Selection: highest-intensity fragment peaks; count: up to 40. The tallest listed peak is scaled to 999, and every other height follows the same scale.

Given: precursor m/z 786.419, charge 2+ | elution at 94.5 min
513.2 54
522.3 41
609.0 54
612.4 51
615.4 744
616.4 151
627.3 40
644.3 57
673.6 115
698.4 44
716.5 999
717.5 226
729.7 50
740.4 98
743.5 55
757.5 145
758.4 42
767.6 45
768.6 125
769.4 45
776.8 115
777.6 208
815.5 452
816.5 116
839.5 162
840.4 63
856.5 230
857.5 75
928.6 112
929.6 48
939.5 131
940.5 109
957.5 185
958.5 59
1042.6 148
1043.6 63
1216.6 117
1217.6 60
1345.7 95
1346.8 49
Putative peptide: ILEC(pam)NLVTPEELK
Chance of being right: 90%
Modifications: propionamide on C4
Intensity explained: 87%
Cleavages seen: 7 of 12
Explained peaks: {"y5": 615.4, "y6 +T": 716.5, "y7 +V": 815.5, "y8 +L": 928.6, "y9 +N": 1042.6, "y10 +C(pam)": 1216.6, "y10++": 609.0, "y11 +E": 1345.7, "y11++": 673.6, "b5": 644.3, "b6 +L": 757.5, "b7 +V": 856.5, "b8 +T": 957.5, "y6-H2O": 698.4, "b5-NH3": 627.3, "b6-NH3": 740.4, "b7-NH3": 839.5, "b8-H2O": 939.5, "parent-H2O++": 777.6, "y5 isotope": 616.4, "y6 isotope": 717.5, "b6 isotope": 758.4, "y7 isotope": 816.5, "b7-NH3 isotope": 840.4, "b7 isotope": 857.5, "b8 isotope": 958.5, "y9 isotope": 1043.6, "y10 isotope": 1217.6, "y11 isotope": 1346.8}

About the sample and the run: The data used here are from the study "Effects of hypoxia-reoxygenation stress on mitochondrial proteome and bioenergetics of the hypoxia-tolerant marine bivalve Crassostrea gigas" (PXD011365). This sample is of Magallana gigas origin. Conditions of this sample: material: gill mitochondria; extract: phosphoprotein-enriched mitochondrial proteins. The protease here was trypsin. Fragmentation by CID. Expect fragment mass errors of up to 0.5 m/z.